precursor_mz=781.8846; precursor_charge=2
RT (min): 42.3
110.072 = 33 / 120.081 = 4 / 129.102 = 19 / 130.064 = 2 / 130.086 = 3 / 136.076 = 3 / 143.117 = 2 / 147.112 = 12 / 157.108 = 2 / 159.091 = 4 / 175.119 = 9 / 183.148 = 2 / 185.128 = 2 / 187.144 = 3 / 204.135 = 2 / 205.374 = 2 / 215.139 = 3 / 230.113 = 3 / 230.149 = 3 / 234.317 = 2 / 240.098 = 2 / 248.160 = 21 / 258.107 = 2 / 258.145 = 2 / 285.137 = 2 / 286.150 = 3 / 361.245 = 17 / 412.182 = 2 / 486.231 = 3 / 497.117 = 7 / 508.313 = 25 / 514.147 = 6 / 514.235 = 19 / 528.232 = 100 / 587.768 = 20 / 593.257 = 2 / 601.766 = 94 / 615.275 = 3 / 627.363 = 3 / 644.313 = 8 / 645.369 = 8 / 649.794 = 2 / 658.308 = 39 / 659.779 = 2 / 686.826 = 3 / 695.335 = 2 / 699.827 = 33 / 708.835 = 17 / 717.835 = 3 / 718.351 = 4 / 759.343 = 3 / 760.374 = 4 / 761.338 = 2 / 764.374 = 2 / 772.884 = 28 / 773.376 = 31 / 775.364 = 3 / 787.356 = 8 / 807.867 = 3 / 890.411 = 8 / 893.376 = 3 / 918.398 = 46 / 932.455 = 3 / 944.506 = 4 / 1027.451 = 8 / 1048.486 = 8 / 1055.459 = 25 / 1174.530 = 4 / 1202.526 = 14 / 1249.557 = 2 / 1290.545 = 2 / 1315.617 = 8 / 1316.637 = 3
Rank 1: REAEETAMHFLTK (99%)
PTMs: none | Molecular formula: C67H107N19O22S | Calculated mass: 1561.7559 Da | Matched intensity: 78% | Backbone bonds with an ion: 9 of 12 | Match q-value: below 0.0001 | Source protein: L-aspartate ABC transporter ATP-binding protein / L-glutamine ABC transporter ATP-binding protein / L-glutamate ABC transporter ATP-binding protein / L-asparagine ABC transporter ATP-binding protein (Pden_0796, A1B064) | Observed mass: 1561.755 Da | Residues whose order the peaks leave open: R1-E2, A3-E4, T6-A7
Peak assignments:
528.23 b9++
601.77 b10++
918.40 b8
658.31 b11++
110.07 imm(H)
699.83 b12-H2O++
773.38 precursor-NH3++
772.88 precursor-H2O++
508.31 y4
1055.46 b9
248.16 y2
129.10 y1-H2O
361.25 y3
708.84 b12++
1202.53 b10
147.11 y1
1315.62 b11
645.37 y5
787.36 b7
120.08 imm(F)
1174.53 a10
486.23 b4
215.14 LT internal
230.15 y2-H2O
615.28 b5
187.14 LT-CO internal
627.36 y5-H2O
130.09 y1-NH3
286.15 b2
649.79 b11-NH3++
593.26 b10-NH3++

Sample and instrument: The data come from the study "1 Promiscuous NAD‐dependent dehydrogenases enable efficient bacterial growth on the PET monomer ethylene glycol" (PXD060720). The sample originates from Paracoccus denitrificans SD1. Sample details: material: cells. The protease used was trypsin. Precursors were fragmented using HCD; instrument: Orbitrap Exploris 480.